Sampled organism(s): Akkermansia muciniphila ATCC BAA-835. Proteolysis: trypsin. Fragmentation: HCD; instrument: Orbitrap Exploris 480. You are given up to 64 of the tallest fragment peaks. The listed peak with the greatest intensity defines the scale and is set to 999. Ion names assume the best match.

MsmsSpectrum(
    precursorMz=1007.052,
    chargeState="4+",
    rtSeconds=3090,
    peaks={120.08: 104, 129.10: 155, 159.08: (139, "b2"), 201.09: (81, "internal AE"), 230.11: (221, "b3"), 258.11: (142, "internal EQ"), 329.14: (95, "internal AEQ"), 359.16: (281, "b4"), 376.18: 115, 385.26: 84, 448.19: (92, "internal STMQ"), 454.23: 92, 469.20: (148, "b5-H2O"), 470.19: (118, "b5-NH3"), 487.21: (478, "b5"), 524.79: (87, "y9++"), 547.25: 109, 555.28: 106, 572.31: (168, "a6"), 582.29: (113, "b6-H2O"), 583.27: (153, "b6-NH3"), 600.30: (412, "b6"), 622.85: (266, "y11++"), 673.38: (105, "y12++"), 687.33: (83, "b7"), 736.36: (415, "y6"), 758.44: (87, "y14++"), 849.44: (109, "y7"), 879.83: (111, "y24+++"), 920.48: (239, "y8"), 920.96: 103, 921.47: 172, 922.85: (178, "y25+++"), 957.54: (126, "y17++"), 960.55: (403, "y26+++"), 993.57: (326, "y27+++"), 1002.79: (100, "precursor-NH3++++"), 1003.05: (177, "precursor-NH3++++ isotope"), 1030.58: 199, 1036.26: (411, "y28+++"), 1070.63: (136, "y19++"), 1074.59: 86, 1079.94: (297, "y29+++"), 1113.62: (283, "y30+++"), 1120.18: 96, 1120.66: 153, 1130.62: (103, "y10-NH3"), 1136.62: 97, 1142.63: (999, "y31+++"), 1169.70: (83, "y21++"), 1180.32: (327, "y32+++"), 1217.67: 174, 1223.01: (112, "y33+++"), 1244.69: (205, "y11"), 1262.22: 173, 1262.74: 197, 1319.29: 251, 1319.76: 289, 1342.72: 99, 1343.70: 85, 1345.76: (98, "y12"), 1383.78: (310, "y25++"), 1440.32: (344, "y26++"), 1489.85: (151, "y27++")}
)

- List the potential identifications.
    TGAEQISTMQVLENGQVVLIRLEGITPVKALPYETAR | 0.99

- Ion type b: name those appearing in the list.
  b2, b3, b4, b5, b6 and b7.